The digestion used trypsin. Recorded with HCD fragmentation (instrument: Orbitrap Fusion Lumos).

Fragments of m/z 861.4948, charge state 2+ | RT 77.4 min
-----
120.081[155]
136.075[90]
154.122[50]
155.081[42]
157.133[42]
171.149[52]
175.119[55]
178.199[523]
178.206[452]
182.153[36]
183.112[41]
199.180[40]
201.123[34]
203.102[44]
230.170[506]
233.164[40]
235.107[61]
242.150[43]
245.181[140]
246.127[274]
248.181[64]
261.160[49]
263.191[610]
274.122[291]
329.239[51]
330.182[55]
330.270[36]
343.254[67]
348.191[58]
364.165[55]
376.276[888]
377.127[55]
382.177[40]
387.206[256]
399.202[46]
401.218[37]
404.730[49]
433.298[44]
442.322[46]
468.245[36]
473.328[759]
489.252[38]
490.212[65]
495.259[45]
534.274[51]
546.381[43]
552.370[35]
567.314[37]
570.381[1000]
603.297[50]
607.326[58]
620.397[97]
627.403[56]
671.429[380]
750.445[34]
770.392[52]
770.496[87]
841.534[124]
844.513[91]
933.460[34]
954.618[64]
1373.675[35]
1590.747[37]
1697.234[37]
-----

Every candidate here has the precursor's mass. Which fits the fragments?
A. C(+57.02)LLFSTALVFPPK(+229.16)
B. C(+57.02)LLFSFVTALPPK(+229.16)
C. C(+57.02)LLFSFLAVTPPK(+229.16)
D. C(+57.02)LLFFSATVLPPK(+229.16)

C, C(+57.02)LLFSFLAVTPPK(+229.16). The matched b and y ions number 6 for A, 7 for B, 10 for C and 7 for D.

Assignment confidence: near certain, 99%
Peak annotations:
376.276 y1
473.328 y2
570.381 y3
671.429 y4
770.496 y5
841.534 y6
954.618 y7
274.122 b2
387.206 b3
534.274 b4
552.370 y3-H2O
603.297 b5-H2O
246.127 a2
183.112 internal-VT-H2O
201.123 internal-VT
233.164 internal-LF-CO
235.107 internal-FS
261.160 internal-LF
330.182 internal-LFS-H2O
348.191 internal-LFS
364.165 internal-FSF-H2O
382.177 internal-FSF
495.259 internal-LFSF
120.081 imm. F
230.170 tag ion